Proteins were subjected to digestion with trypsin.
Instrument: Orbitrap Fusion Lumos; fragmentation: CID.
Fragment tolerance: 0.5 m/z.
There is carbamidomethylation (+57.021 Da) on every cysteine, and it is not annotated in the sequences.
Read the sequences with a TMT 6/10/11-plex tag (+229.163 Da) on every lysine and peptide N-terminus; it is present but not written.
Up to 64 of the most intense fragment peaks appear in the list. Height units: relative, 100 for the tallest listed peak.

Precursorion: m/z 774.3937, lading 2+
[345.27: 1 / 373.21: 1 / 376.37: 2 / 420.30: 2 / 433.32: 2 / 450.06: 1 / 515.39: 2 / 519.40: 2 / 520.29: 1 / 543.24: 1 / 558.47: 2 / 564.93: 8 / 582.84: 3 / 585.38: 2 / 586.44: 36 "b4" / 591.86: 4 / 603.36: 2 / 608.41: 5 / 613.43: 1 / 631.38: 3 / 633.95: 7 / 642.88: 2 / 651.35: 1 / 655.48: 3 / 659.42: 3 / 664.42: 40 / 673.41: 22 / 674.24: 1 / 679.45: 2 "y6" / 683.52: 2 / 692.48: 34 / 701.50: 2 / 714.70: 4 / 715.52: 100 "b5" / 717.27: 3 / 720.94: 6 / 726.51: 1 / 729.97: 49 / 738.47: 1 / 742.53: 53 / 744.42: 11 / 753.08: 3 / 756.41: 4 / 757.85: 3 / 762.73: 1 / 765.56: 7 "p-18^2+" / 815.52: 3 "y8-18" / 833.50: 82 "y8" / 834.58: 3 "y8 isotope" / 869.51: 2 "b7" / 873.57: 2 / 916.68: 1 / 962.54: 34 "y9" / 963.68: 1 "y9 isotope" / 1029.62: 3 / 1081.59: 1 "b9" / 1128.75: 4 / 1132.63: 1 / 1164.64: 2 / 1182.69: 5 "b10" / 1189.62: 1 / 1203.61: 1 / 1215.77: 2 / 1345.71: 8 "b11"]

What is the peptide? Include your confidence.
1. DAGIEPGPDTYLA (confidence 0.99)

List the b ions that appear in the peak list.
b4, b5, b7, b9, b10 and b11.

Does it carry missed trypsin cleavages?
None present.